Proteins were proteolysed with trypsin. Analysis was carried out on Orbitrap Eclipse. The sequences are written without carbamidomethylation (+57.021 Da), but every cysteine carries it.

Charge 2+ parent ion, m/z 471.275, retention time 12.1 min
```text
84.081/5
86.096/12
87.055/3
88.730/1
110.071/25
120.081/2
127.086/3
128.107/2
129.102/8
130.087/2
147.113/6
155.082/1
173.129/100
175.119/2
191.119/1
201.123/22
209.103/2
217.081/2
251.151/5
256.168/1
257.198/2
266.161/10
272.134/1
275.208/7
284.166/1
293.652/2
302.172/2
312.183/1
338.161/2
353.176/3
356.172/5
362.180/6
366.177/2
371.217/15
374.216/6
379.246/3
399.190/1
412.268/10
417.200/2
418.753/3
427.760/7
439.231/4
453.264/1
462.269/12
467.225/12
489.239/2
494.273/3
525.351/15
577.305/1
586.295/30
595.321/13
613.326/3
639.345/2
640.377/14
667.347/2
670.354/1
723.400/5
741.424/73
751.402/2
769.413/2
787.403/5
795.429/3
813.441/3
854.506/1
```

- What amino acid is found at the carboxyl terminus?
  That is lysine (K).

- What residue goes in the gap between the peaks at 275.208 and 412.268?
  The two peaks differ by 137.060; this matches histidine (H), residue mass 137.059.

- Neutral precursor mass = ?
  Evaluating 2 × (m/z − 1.00728) gives 940.535 Da.

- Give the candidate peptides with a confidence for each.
  SLTDIHKK
Confidence: 0.99

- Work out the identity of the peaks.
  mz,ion
173.129,a2
741.424,y6
110.071,Imm-H
201.123,b2
525.351,y4
371.217,y6(2+)
640.377,y5
467.225,int TDIH
462.269,prec-H2O(2+)
86.096,Imm-L/I
412.268,y3
266.161,int HK
129.102,y1-H2O
275.208,y2
427.760,y7(2+)
147.113,y1
84.081,Imm-K-NH3
251.151,int IH
379.246,int IHK
795.429,b7
418.753,y7-H2O(2+)
494.273,int DIHK
130.087,y1-NH3
302.172,b3
366.177,int DIH
217.081,int TD
639.345,a6
417.200,b4
257.198,y2-H2O
667.347,b6
399.190,b4-H2O
854.506,y7
312.183,y5-NH3(2+)

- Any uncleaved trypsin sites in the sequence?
  1, C-terminal to K7.

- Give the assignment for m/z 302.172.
  Identity of m/z 302.172: b3 - the first 3 residues (SLT), charge 1+.